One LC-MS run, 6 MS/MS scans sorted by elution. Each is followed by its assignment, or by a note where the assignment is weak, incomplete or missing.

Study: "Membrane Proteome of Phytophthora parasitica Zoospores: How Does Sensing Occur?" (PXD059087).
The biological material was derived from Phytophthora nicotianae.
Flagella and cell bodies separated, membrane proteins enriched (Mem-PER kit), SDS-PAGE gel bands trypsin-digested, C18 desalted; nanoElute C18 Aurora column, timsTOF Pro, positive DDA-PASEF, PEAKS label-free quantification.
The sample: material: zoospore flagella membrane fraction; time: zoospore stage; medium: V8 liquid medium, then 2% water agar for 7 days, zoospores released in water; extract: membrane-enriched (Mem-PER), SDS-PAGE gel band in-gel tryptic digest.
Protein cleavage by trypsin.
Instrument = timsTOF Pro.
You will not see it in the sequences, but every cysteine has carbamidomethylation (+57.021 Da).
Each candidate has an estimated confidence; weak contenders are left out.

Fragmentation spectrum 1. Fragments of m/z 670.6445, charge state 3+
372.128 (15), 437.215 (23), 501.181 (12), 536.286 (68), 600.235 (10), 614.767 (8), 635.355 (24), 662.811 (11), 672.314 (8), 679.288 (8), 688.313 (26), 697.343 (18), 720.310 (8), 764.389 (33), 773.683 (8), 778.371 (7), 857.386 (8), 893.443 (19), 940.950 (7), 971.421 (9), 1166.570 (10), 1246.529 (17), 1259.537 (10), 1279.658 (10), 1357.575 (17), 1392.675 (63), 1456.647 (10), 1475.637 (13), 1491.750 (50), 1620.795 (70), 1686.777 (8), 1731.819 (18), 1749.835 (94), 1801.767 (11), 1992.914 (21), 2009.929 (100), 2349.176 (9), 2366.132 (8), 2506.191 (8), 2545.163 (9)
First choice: EMEEVN(+0.98)KQQEEVVFDR, 45%; or EMEEVNKQ(+0.98)QEEVVFDR, 40%; or EMEEVNKQQ(+0.98)EEVVFDR, 15%
The site of the modification is ambiguous.
Neutral mass: 2008.912 Da
Annotated peaks (first sequence):
372.128 15 b3-18
437.215 23 y3
501.181 12 ?
536.286 68 y4
600.235 10 b5-18
614.767 8 b10-18(2+)
635.355 24 y5
662.811 11 ?
672.314 8 ?
679.288 8 b11-18(2+)
688.313 26 ?
697.343 18 ?
720.310 8 ?
764.389 33 y6
773.683 8 ?
778.371 7 ?
857.386 8 ?
893.443 19 y7
940.950 7 y15(2+)
971.421 9 b8-18
1166.570 10 ?
1246.529 17 b10
1259.537 10 ?
1279.658 10 ?
1357.575 17 b11-18
1392.675 63 y11
1456.647 10 b12-18
1475.637 13 ?
1491.750 50 y12
1620.795 70 y13
1686.777 8 ?
1731.819 18 y14-18
1749.835 94 y14
1801.767 11 ?
1992.914 21 ?
2009.929 100 parent
2349.176 9 ?
2366.132 8 ?
2506.191 8 ?
2545.163 9 ?

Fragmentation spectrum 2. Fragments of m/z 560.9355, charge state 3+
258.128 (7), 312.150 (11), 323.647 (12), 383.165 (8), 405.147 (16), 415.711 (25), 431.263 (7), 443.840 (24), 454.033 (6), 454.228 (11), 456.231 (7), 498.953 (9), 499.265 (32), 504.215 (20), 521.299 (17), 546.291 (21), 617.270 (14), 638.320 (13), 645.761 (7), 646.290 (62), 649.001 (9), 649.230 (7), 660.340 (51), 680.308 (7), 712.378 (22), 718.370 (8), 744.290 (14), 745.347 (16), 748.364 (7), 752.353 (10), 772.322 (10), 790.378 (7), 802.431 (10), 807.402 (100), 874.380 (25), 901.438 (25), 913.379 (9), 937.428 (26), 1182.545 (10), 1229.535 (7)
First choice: IQAGEM(+15.99)VEFNN(+0.98)GNIK, 98%
Modified residues: oxidation on M6 and deamidation on N11; Precursor error: +1.3 ppm; Explained intensity: 39%; Taxon: Phytophthora nicotianae; Neutral mass: 1679.785 Da
Annotated peaks:
258.128 7 ?
312.150 11 ?
323.647 12 ?
383.165 8 ?
405.147 16 internal AGEM(+15.99)
415.711 25 ?
431.263 7 y4
443.840 24 ?
454.033 6 ?
454.228 11 ?
456.231 7 ?
498.953 9 ?
499.265 32 ?
504.215 20 ?
521.299 17 ?
546.291 21 y5
617.270 14 ?
638.320 13 ?
645.761 7 ?
646.290 62 b6
649.001 9 ?
649.230 7 ?
660.340 51 y6
680.308 7 ?
712.378 22 ?
718.370 8 ?
744.290 14 ?
745.347 16 ?
748.364 7 ?
752.353 10 ?
772.322 10 ?
790.378 7 y7-17
802.431 10 ?
807.402 100 y7
874.380 25 ?
901.438 25 ?
913.379 9 ?
937.428 26 ?
1182.545 10 y10
1229.535 7 ?

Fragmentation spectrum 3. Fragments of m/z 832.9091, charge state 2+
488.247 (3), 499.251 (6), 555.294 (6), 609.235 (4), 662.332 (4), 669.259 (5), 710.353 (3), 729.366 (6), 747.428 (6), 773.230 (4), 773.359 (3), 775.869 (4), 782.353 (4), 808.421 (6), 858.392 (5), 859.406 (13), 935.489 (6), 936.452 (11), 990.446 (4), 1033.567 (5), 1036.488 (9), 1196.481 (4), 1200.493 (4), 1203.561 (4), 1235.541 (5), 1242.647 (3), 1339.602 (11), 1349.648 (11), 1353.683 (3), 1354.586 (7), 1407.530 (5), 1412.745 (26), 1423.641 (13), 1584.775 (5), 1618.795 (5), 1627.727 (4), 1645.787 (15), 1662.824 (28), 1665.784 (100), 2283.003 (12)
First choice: IQAGEMVEFNN(+0.98)GNIK, 30%; or IQAGEMVEFN(+0.98)NGNIK, 5%; or another sequence or form, 65%
The site of the modification is ambiguous.
Neutral mass: 1663.804 Da
Annotated peaks (first sequence):
488.247 3 ?
499.251 6 b5
555.294 6 ?
609.235 4 ?
662.332 4 ?
669.259 5 ?
710.353 3 ?
729.366 6 b7
747.428 6 ?
773.230 4 ?
773.359 3 ?
775.869 4 ?
782.353 4 ?
808.421 6 ?
858.392 5 b8
859.406 13 ?
935.489 6 ?
936.452 11 y8
990.446 4 ?
1033.567 5 ?
1036.488 9 ?
1196.481 4 ?
1200.493 4 ?
1203.561 4 ?
1235.541 5 ?
1242.647 3 ?
1339.602 11 ?
1349.648 11 ?
1353.683 3 ?
1354.586 7 ?
1407.530 5 ?
1412.745 26 ?
1423.641 13 y13
1584.775 5 ?
1618.795 5 ?
1627.727 4 ?
1645.787 15 ?
1662.824 28 ?
1665.784 100 ?
2283.003 12 ?

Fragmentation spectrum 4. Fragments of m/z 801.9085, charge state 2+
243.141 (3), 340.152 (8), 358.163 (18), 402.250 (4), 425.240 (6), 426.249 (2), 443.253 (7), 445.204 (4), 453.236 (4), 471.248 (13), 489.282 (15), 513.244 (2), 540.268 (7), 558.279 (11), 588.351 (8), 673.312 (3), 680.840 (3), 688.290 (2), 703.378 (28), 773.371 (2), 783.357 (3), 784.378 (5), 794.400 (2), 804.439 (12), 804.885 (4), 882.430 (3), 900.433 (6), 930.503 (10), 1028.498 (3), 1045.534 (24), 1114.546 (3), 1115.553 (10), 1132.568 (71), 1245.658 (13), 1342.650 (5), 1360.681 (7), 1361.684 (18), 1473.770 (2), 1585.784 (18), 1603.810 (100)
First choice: EIDISN(+0.98)QVDVSNLR, 98%
Modified residues: deamidation on N6; Precursor error: +8.0 ppm; Explained intensity: 62%; Taxon: Phytophthora nicotianae; Neutral mass: 1601.802 Da
Annotated peaks:
243.141 3 ?
340.152 8 b3-18
358.163 18 b3
402.250 4 y3
425.240 6 ?
426.249 2 ?
443.253 7 a4
445.204 4 ?
453.236 4 b4-18
471.248 13 b4
489.282 15 y4
513.244 2 ?
540.268 7 b5-18
558.279 11 b5
588.351 8 y5
673.312 3 b6
680.840 3 y12(2+)
688.290 2 ?
703.378 28 y6
773.371 2 ?
783.357 3 b7-18
784.378 5 ?
794.400 2 ?
804.439 12 ?
804.885 4 ?
882.430 3 b8-18
900.433 6 b8
930.503 10 y8
1028.498 3 y9-17
1045.534 24 y9
1114.546 3 b10
1115.553 10 y10-17
1132.568 71 y10
1245.658 13 y11
1342.650 5 y12-18
1360.681 7 y12
1361.684 18 ?
1473.770 2 y13
1585.784 18 ?
1603.810 100 ?

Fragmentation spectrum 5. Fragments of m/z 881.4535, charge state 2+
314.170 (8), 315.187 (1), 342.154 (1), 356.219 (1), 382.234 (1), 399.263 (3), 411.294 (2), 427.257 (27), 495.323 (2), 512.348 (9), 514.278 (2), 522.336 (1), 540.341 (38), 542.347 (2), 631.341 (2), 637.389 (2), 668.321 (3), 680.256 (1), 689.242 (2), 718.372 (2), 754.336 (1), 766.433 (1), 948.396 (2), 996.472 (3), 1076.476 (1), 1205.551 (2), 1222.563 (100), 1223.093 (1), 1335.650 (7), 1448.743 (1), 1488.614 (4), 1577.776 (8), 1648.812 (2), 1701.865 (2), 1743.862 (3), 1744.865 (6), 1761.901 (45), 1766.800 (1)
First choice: LAELLPEDYSNLQQ(+0.98)K, 35%; or LAELLPEDYSNLQ(+0.98)QK, 30%; or LAELLPEDYSN(+0.98)LQQK, 30%
The site of the modification is ambiguous.
Neutral mass: 1760.892 Da
Annotated peaks (first sequence):
314.170 8 b3
315.187 1 ?
342.154 1 ?
356.219 1 internal ELL
382.234 1 ?
399.263 3 a4
411.294 2 ?
427.257 27 b4
495.323 2 ?
512.348 9 a5
514.278 2 ?
522.336 1 b5-18
540.341 38 b5
542.347 2 ?
631.341 2 y5
637.389 2 b6
668.321 3 y11(2+)
680.256 1 ?
689.242 2 ?
718.372 2 y6
754.336 1 ?
766.433 1 b7
948.396 2 ?
996.472 3 y8
1076.476 1 ?
1205.551 2 y10-17
1222.563 100 y10
1223.093 1 ?
1335.650 7 y11
1448.743 1 y12
1488.614 4 ?
1577.776 8 y13
1648.812 2 y14
1701.865 2 ?
1743.862 3 ?
1744.865 6 ?
1761.901 45 parent
1766.800 1 ?

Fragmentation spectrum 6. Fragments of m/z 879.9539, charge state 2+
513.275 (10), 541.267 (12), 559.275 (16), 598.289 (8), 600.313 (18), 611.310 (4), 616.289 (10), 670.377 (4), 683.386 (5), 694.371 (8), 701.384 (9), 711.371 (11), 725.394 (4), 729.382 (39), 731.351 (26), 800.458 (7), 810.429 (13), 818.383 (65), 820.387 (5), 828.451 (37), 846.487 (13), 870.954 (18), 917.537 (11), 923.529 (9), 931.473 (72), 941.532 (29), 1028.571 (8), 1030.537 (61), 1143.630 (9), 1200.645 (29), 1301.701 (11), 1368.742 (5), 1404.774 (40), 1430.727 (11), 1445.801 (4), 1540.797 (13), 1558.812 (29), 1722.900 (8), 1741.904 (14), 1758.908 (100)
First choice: SLQETGIVLSMSD(-18.01)GIAR, 75%; or SLQETGIVLSMS(-18.01)DGIAR, 5%; or another sequence or form, 20%
The site of the modification is ambiguous.
Taxon: Phytophthora nicotianae; Neutral mass: 1757.893 Da
Annotated peaks (first sequence):
513.275 10 y5
541.267 12 b5-18
559.275 16 b5
598.289 8 b6-18
600.313 18 y6
611.310 4 ?
616.289 10 b6
670.377 4 ?
683.386 5 ?
694.371 8 ?
701.384 9 a7
711.371 11 b7-18
725.394 4 ?
729.382 39 b7
731.351 26 y7
800.458 7 a8
810.429 13 b8-18
818.383 65 y8
820.387 5 ?
828.451 37 b8
846.487 13 ?
870.954 18 parent-18(2+)
917.537 11 ?
923.529 9 b9-18
931.473 72 y9
941.532 29 b9
1028.571 8 b10
1030.537 61 y10
1143.630 9 y11
1200.645 29 y12
1301.701 11 y13
1368.742 5 ?
1404.774 40 ?
1430.727 11 y14
1445.801 4 ?
1540.797 13 y15-18
1558.812 29 y15
1722.900 8 ?
1741.904 14 ?
1758.908 100 parent